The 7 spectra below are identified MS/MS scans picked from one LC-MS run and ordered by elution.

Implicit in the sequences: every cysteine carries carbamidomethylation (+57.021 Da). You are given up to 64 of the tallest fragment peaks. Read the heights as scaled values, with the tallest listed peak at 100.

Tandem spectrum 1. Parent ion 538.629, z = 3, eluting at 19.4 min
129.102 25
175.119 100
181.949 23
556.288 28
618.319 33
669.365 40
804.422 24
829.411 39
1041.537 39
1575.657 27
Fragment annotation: {"175.12": "y1", "556.29": "b5", "669.37": "b6", "829.41": "y7-17", "1041.54": "b10"}
Matches:
1. RAEQALVSADERIR - 0.90
Molecular formula: C66H116N24O23; Measured neutral mass: 1612.865 Da

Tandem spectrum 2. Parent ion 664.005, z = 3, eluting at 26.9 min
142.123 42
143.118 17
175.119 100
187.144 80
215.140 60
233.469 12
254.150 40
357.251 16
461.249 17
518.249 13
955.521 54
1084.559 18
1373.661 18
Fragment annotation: {"175.12": "y1", "187.14": "a2", "215.14": "b2", "254.15": "b3-18", "461.25": "y4", "518.25": "y9^2", "955.52": "b9", "1084.56": "b10", "1373.66": "b13"}
Matches:
1. ITGIADIRDESSDRTGQR - 0.90
Molecular formula: C79H136N28O32; Measured neutral mass: 1988.993 Da

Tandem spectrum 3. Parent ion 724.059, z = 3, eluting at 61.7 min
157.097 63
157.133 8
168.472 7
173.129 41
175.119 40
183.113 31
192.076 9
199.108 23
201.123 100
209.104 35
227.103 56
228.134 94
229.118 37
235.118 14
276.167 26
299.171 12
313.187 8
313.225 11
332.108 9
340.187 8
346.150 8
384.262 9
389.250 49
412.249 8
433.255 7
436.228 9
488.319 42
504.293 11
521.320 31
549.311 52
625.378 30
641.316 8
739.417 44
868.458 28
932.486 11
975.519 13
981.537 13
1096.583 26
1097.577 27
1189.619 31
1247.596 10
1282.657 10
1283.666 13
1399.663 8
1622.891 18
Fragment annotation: {"157.10": "b2", "173.13": "int(LS-28)", "175.12": "y1", "183.11": "int(LS-18)", "199.11": "int(PE-28)", "201.12": "int(LS)", "209.10": "int(AH)", "227.10": "int(PE)", "228.13": "b3", "229.12": "int(DL)", "235.12": "int(HP)", "276.17": "y2", "313.19": "y5^2", "340.19": "int(PEL)", "384.26": "a5", "389.25": "y3", "412.25": "b5", "488.32": "y4", "521.32": "a6", "549.31": "b6", "625.38": "y5", "641.32": "int(PELSVD)", "739.42": "y6", "868.46": "y7", "975.52": "b10", "981.54": "y8", "1096.58": "y9", "1097.58": "y9+i", "1189.62": "b12", "1282.66": "y11", "1283.67": "y11+i"}
Matches:
1. GVALAHPELSVDLENHVITR - 0.99
Molecular formula: C95H156N28O30; Measured neutral mass: 2169.155 Da

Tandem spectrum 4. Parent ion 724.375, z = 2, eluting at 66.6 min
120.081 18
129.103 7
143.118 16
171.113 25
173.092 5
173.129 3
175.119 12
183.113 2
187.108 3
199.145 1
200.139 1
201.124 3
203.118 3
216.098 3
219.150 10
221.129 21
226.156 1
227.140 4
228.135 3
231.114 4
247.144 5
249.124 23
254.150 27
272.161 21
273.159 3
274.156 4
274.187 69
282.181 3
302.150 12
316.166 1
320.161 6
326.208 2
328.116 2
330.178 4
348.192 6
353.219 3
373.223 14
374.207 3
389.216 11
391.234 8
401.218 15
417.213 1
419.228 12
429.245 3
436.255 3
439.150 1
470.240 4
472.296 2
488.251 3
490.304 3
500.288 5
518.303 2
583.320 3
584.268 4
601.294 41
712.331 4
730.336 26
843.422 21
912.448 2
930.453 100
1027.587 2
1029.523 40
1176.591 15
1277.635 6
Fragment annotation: {"120.08": "imm F", "143.12": "a2", "171.11": "b2", "173.09": "int(AT)", "173.13": "int(SI-28)", "175.12": "y1", "183.11": "int(SI-18)", "187.11": "int(VS)", "201.12": "int(SI)", "219.15": "int(FV-28)", "221.13": "int(TF-28)", "231.11": "int(TF-18)", "247.14": "int(FV)", "249.12": "int(TF)", "254.15": "b3-18", "272.16": "b3", "274.19": "y2", "302.15": "int(ATF-18)", "320.16": "int(ATF)", "328.12": "int(PDD)", "348.19": "int(TFV)", "389.22": "y3", "391.23": "a4", "401.22": "b4-18", "419.23": "b4", "490.30": "a5", "500.29": "b5-18", "518.30": "b5", "584.27": "y5-17", "601.29": "y5", "712.33": "y6-18", "730.34": "y6", "843.42": "y7", "912.45": "y8-18", "930.45": "y8", "1029.52": "y9", "1176.59": "y10", "1277.64": "y11"}
Matches:
1. VATFVSIEPDDVR - 0.99
Molecular formula: C64H102N16O22; Measured neutral mass: 1446.735 Da

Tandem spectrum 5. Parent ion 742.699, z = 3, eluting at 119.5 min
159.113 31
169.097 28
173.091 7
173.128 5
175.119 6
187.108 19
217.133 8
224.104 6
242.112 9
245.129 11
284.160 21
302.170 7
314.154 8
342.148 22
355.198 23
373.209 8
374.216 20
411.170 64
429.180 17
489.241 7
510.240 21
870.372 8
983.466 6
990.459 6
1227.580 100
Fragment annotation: {"159.11": "int(VS-28)", "169.10": "int(VS-18)", "173.09": "int(AT)", "175.12": "y1", "187.11": "int(VS)", "245.13": "y4^2", "284.16": "int(TSL-18)", "302.17": "int(TSL)", "314.15": "a3", "342.15": "b3", "373.21": "int(ATSL)", "374.22": "y3", "411.17": "b4-18", "429.18": "b4", "489.24": "y4", "510.24": "b5-18", "870.37": "y7", "983.47": "y8", "1227.58": "y10"}
Matches:
1. [Gln->pyro-Glu]-QMVSVATSLVPFLEHDDAQR - 0.90
Molecular formula: C97H152N26O32S; Measured neutral mass: 2225.075 Da

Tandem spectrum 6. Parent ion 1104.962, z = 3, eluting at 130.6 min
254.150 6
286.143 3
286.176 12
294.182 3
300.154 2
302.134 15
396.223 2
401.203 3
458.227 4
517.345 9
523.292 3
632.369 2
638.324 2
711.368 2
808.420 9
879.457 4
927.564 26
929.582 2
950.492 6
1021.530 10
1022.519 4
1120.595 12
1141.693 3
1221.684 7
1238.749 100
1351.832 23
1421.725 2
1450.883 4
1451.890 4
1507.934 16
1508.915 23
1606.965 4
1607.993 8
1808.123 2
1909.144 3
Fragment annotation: {"286.18": "b3", "300.15": "int(IDA)", "302.13": "int(TAE)", "401.20": "int(VTAE)", "517.35": "y4", "632.37": "y5", "927.56": "y8", "1141.69": "y10", "1238.75": "y11", "1351.83": "y12", "1450.88": "y13", "1451.89": "y13+i", "1507.93": "y14"}
Matches:
1. ALTPPSQIDAVAAAVTAEVGVIPTLPVVDTLKR - 0.90
Molecular formula: C149H254N38O46; Measured neutral mass: 3311.864 Da

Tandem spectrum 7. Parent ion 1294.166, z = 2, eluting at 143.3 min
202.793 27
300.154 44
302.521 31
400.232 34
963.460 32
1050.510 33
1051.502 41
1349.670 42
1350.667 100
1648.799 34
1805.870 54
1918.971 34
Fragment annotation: {"300.15": "b3", "400.23": "y3", "963.46": "y8", "1050.51": "y9", "1349.67": "y11", "1648.80": "y14"}
Matches:
1. LDALQELGVDAIWLSPFMTSPQR - 0.90
Molecular formula: C117H183N29O35S; Measured neutral mass: 2586.317 Da

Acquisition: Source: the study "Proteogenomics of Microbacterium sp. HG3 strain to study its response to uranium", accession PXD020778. Taxon: Microbacterium sp. Sample details: strain: HG3. The peptides result from digestion with trypsin. The spectra were recorded on Q Exactive HF.